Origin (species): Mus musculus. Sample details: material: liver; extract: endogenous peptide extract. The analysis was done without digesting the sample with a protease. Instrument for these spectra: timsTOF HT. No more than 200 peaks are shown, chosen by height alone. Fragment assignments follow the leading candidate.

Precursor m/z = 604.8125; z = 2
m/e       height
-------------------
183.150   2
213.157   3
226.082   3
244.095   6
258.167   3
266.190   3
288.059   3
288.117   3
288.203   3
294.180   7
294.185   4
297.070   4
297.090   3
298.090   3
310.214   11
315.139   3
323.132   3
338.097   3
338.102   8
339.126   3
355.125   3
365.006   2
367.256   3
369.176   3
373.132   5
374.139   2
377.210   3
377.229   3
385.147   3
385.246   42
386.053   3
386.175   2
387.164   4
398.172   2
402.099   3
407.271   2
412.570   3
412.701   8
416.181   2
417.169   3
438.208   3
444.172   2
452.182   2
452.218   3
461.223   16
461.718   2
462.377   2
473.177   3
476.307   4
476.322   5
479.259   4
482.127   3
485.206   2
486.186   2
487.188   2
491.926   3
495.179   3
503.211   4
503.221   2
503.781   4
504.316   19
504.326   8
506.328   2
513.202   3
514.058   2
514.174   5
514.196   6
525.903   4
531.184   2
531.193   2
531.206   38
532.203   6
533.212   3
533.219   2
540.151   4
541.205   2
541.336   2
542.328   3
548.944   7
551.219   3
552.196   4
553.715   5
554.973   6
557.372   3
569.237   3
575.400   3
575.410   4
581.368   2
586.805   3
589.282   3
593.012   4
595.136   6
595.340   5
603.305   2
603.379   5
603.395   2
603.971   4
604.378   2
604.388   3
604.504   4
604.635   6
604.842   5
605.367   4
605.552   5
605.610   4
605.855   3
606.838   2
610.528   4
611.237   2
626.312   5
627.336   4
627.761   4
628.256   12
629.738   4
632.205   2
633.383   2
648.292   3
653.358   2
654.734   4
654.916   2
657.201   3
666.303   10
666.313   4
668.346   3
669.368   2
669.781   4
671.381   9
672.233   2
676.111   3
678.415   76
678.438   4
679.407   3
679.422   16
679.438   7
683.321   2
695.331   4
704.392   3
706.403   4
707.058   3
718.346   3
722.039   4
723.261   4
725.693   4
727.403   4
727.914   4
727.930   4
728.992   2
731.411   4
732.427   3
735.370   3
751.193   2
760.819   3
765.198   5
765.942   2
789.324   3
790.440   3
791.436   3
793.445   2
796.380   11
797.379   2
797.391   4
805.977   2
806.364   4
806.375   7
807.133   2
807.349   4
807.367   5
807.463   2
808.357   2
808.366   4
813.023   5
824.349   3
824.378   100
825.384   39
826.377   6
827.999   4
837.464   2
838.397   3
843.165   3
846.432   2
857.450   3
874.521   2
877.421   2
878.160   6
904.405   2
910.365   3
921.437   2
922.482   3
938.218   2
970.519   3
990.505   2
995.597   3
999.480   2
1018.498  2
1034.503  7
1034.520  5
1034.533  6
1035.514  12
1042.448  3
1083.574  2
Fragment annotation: y4 385.246, y6 +PV 581.368, y7 +P 678.415, y8 +E 807.463, b3 +SAE 288.117, b5 +NE 531.206, b6 +P 628.256, b8 +PV 824.378, b9 +P 921.437, b10 +L 1034.520, b5-H2O 513.202, b5-NH3 514.174, b6-NH3 611.237, b8-H2O 806.364, b8-NH3 807.349, b9-NH3 904.405, a5 503.211, a8 796.380, internal PPV 294.180, internal VPL 310.214, internal AENE 444.172, internal PPVPL 504.316, y7 iso1 679.422, a8 iso1 797.379, a8 iso1 797.391, b8-NH3 iso1 808.357, b8 iso1 825.384
Top hit: SAENEPPVPLVG
Posterior probability: 90%
Runners-up: none found
PTMs: none
Molecular formula: C53H85N13O19
Theoretical neutral mass: 1207.6085 Da
Explained intensity: 40%
Protein: Carbonic anhydrase 3 (Ca3, P16015)
Neutral mass: 1207.610 Da